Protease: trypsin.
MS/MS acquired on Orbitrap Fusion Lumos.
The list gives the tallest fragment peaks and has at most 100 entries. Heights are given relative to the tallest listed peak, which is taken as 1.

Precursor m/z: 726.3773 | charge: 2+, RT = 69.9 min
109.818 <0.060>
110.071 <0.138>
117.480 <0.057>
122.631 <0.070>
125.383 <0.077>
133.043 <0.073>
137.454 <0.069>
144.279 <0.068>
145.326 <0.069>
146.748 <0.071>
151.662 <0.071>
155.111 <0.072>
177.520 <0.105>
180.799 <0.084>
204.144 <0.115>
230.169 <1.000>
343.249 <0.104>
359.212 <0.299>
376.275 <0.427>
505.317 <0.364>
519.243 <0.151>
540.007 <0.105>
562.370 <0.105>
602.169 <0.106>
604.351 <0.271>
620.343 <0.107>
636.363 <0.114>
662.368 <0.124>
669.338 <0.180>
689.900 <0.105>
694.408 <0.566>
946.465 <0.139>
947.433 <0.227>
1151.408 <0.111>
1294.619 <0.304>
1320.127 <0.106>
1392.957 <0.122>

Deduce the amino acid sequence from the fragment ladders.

With a charge of 2+, the precursor at m/z 726.3773 amounts to 1450.740 Da as a neutral molecule.

y series, C-terminal end first, starting from the mass of water plus a proton (19.018):
y1 376.275: +357.257 = K(+229.16)
y2 505.317: +129.042 = E
y3 620.343: +115.026 = D
y5 946.465: +326.122 = a mass that would fit Y + Y
MH+ - last y ion: 505.28 = possibly E + F, after taking off the terminal +229.16

b ladder (N-terminus first), start = proton (1.007):
b1 359.212: +358.205 = E with the terminal +229.16
b3 669.338: +310.126 = possibly F + Y
b5 947.433: +278.095 = possibly D + Y, or F + M, or M + M(+15.99)
From the last b ion up to MH+ less water: 486.30 = possibly E + K(+229.16)

Between the cleavages of b 359.212 and y 946.465, by the precursor mass: 147.08 = F
Between the cleavages of b 669.338 and y 946.465, by the precursor mass: 163.05 = Y
Between the cleavages of b 669.338 and y 620.343, by the precursor mass: 163.07 = Y

The peptide assignment is [TMT6plex]-EFYYDEK[TMT6plex], for which the calculated mass is 1450.739 Da.

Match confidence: 0.99
What each peak is: 376.275 -> y1, 505.317 -> y2, 620.343 -> y3, 946.465 -> y5, 359.212 -> b1, 669.338 -> b3, 947.433 -> b5, 230.169 -> intact tag